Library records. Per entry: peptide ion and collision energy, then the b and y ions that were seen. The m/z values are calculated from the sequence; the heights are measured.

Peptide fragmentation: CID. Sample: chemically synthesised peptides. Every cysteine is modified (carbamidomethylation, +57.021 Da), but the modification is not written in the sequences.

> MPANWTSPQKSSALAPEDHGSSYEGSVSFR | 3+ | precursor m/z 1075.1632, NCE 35
BEGIN PEAKS
322.187; 1 y2
409.219; 3 y3
414.181; 4 b4
508.288; 2 y4
559.759; 1 y10²⁺
571.277; 1 b10²⁺
588.270; 2 y11²⁺
595.320; 2 y5
600.260; 4 b5
614.793; 2 b11²⁺
652.341; 18 y6
656.799; 27 y12²⁺
658.309; 6 b12²⁺
693.827; 2 b13²⁺
701.308; 4 b6
714.313; 13 y13²⁺
750.369; 3 b14²⁺
778.834; 2 y14²⁺
781.384; 9 y7
785.888; 5 b15²⁺
788.340; 6 b7
827.361; 100 y15²⁺
834.414; 1 b16²⁺
862.879; 17 y16²⁺
885.392; 3 b8
898.935; 2 b17²⁺
919.421; 10 y17²⁺
944.447; 12 y8
954.940; 7 y18²⁺
956.449; 4 b18²⁺
998.456; 5 y19²⁺
1013.451; 7 b9
1024.978; 12 b19²⁺
1031.479; 54 y9
1041.972; 12 y20²⁺
1053.489; 10 b20²⁺
1097.005; 3 b21²⁺
1106.019; 5 y21²⁺
1118.511; 15 y10
1140.521; 2 b22²⁺
1141.546; 7 b10
1170.049; 2 y22²⁺
1175.533; 47 y11
1218.575; 42 y23²⁺
1222.053; 3 b23²⁺
1228.578; 3 b11
1262.091; 30 y24²⁺
1286.574; 12 b24²⁺
1312.592; 74 y12
1315.610; 6 b12
1358.601; 2 b26²⁺
1386.647; 5 b13
1405.654; 14 y26²⁺
1408.135; 3 b27²⁺
1427.619; 7 y13
1451.651; 1 b28²⁺
1462.676; 11 y27²⁺
1498.194; 3 y28²⁺
1499.731; 14 b14
1525.185; 2 b29²⁺
1546.721; 2 y29²⁺
1556.661; 3 y14
1570.768; 33 b15
1653.714; 40 y15
1724.751; 8 y16
1796.864; 2 b17
1837.835; 2 y17
1911.891; 5 b18
END PEAKS

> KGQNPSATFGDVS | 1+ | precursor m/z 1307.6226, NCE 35
BEGIN PEAKS
428.225; 2 b4
525.278; 1 b5
612.310; 4 b6
625.283; 1 y6
683.347; 13 b7
784.395; 10 b8
880.405; 22 y9
931.463; 20 b9
988.485; 6 b10
994.448; 4 y10
1103.512; 100 b11
1122.506; 2 y11
1179.528; 9 y12
1202.580; 68 b12
END PEAKS

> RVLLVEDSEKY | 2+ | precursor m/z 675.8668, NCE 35
BEGIN PEAKS
310.176; 15 y2
369.261; 4 b3
439.219; 2 y3
456.761; 1 b8²⁺
482.345; 15 b4
526.251; 21 y4
581.413; 36 b5
585.330; 12 b10²⁺
641.278; 9 y5
710.456; 24 b6
770.320; 6 y6
825.483; 54 b7
869.389; 3 y7
912.515; 17 b8
982.473; 2 y8
1041.557; 100 b9
1169.652; 12 b10
1194.625; 1 y10
END PEAKS

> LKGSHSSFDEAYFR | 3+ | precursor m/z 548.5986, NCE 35
BEGIN PEAKS
175.119; 3 y1
242.186; 6 b2
243.129; 1 y3²⁺
262.153; 2 b5²⁺
305.669; 3 b6²⁺
322.187; 10 y2
349.185; 4 b7²⁺
386.240; 1 b4
400.682; 2 y6²⁺
422.719; 10 b8²⁺
474.217; 3 y7²⁺
480.233; 23 b9²⁺
485.251; 29 y3
517.733; 3 y8²⁺
523.299; 10 b5
556.288; 25 y4
561.249; 1 y9²⁺
580.273; 19 b11²⁺
610.331; 2 b6
629.778; 6 y10²⁺
661.804; 6 b12²⁺
673.294; 2 y11²⁺
685.330; 25 y5
697.363; 3 b7
701.805; 100 y12²⁺
735.338; 2 b13²⁺
765.852; 16 y13²⁺
800.357; 20 y6
844.431; 3 b8
947.426; 9 y7
959.458; 2 b9
1034.458; 5 y8
1121.490; 4 y9
END PEAKS

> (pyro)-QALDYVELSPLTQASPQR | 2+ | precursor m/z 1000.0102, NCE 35
BEGIN PEAKS
400.230; 37 y3
411.187; 17 b4
487.262; 32 y4
542.791; 4 y10²⁺
558.299; 15 y5
574.251; 43 b5
599.333; 3 y11²⁺
663.854; 1 y12²⁺
673.319; 45 b6
686.358; 14 y6
713.388; 2 y13²⁺
787.406; 20 y7
794.920; 2 y14²⁺
802.362; 55 b7
852.434; 3 y15²⁺
900.490; 3 y8
908.976; 2 y16²⁺
915.446; 46 b8
1002.478; 5 b9
1084.575; 100 y10
1197.659; 15 y11
1212.615; 5 b11
1313.662; 6 b12
1326.701; 24 y12
1425.770; 4 y13
1441.721; 3 b13
1512.758; 22 b14
1599.790; 19 b15
END PEAKS